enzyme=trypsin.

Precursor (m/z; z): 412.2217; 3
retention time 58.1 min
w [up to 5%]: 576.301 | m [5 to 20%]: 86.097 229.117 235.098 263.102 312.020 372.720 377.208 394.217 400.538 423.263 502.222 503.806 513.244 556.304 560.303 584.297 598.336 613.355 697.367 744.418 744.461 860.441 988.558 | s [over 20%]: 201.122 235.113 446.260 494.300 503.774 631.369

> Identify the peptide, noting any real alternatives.
1) DIDFIHALYK - 99%

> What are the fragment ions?
imm(L/I) at 86.10 | a2+ at 201.12 | b2+ at 229.12 | int. DF at 263.10 | y6++ at 372.72 | y3+ at 423.26 | y7++ at 446.26 | y4+ at 494.30 | y8++ at 503.77 | y9++ at 560.30 | y5+ at 631.37

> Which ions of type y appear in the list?
y3, y4, y5, y6, y7, y8 and y9.